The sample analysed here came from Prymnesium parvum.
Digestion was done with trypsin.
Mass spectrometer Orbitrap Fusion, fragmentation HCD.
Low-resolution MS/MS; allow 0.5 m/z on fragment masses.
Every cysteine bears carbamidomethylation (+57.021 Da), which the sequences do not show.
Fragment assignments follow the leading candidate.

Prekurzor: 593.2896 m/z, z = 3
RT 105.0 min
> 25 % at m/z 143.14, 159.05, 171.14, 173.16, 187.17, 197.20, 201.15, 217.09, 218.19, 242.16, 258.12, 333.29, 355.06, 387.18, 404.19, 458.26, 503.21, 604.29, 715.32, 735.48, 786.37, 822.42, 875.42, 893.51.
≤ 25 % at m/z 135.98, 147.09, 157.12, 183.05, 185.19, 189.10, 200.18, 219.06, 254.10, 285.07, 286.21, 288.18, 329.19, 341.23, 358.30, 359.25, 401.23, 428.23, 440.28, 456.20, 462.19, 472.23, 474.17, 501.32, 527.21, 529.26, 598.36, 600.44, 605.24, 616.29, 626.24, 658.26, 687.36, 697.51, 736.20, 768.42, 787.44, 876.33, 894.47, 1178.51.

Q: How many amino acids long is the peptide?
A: Residues: 19.

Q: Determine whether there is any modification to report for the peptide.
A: No reportable modification.

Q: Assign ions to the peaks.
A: 143.14 (b2); 147.09 (y1); 200.18 (y2-H2O); 201.15 (y2-NH3); 218.19 (y2); 242.16 (b3); 329.19 (b4); 333.29 (y3); 387.18 (y4-NH3); 404.19 (y4); 440.28 (b5-H2O); 458.26 (b5); 501.32 (a6); 503.21 (y5); 529.26 (b6); 600.44 (b7); 604.29 (y6); 605.24 (y6 isotope); 687.36 (a8); 715.32 (b8); 735.48 (y7); 786.37 (b9); 787.44 (b9 isotope); 822.42 (y8); 875.42 (y9-H2O); 876.33 (y9-H2O isotope); 893.51 (y9); 894.47 (y9 isotope); 1178.51 (y12)

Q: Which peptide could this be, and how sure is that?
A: AAVSEAADAVASMTVADAK (0.99)